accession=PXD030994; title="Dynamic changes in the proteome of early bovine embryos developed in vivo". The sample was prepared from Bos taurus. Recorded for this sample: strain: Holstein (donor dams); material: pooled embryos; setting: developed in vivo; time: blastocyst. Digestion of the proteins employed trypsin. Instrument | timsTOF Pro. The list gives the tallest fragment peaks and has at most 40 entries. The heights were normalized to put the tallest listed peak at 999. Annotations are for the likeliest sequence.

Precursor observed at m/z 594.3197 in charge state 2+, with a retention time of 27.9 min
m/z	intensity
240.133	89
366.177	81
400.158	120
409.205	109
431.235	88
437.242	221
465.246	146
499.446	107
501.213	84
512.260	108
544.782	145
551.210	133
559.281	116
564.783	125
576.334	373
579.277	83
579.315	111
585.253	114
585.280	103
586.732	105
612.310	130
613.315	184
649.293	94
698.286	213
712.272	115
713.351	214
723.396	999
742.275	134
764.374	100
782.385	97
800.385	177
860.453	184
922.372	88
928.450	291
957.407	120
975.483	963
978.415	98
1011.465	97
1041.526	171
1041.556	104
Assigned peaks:
y5 576.334
y6 723.396
y7 860.453
y8 975.483
y9++ 544.782
b4 465.246
b5 612.310
b6 713.351
b7 800.385
b8 928.450
b9 1041.526
b7-H2O 782.385
b9-H2O++ 512.260
int(IDH) 366.177
int(DHF) 400.158
Suggested sequence: VIDHFTSQLK
Probability correct: 99%
PTMs: none
Chemical formula: C54H86N14O16
Theoretical neutral mass: 1186.6346 Da
Observed mass: 1186.625 Da